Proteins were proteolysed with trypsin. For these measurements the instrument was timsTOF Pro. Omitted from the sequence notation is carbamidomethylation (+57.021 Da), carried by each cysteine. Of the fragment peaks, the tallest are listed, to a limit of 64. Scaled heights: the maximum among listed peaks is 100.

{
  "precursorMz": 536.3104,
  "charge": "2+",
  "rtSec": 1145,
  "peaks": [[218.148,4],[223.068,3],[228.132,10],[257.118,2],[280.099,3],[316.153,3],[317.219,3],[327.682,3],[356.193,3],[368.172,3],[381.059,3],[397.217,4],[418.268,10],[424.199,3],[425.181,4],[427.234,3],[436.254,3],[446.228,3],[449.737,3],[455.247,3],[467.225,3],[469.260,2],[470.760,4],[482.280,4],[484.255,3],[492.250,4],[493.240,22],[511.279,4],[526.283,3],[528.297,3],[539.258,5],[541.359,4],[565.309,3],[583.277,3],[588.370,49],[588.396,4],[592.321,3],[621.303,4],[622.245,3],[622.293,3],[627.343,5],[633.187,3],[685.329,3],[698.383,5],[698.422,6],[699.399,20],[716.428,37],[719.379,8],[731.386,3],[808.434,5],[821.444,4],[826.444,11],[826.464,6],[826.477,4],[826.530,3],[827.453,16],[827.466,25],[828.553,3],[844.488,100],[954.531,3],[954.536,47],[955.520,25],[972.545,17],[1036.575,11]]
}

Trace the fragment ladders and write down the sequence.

The neutral mass calculated from the precursor m/z 536.3104 and charge 2+ is 1070.606 Da.

From the C-terminus, the y series, with water plus one proton (19.018) as its origin:
y2 218.148: +199.130 = a gap that may be A + K (this step gives no order)
y3 317.219: +99.071 = V
y4 418.268: +101.049 = T
y6 588.370: +170.102 = a gap that may be A + V, or G + L/I (this step gives no order)
y7 716.428: +128.058 = Q
y8 844.488: +128.060 = Q
y9 972.545: +128.057 = Q
Last y -> MH+ (whole peptide): 99.07 = V

b series (read from the N-terminus; start 1.007, a proton):
b2 228.132: +227.125 = a gap that may be A + R, or L/I + N, or Q + V (this step gives no order)
b3 356.193: +128.061 = Q
b4 484.255: +128.062 = Q

The steps fix VQQQ[gap 170.102]TV[gap 199.130], where a mass stands for residues that they leave open.

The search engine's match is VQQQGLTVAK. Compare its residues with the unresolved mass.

The gap of 170.102 is GL, calculated 170.106.
The gap of 199.130 is AK, calculated 199.132.
The whole peptide comes to 1070.608 Da, against 1070.606 measured.

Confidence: 99%
Peak identities: {"218.148": "y2", "228.132": "b2", "317.219": "y3", "356.193": "b3", "418.268": "y4", "467.225": "b4-NH3", "484.255": "b4", "588.370": "y6", "698.422": "y7-H2O", "699.399": "y7-NH3", "716.428": "y7", "826.477": "y8-H2O", "827.466": "y8-NH3", "844.488": "y8", "954.536": "y9-H2O", "955.520": "y9-NH3", "972.545": "y9"}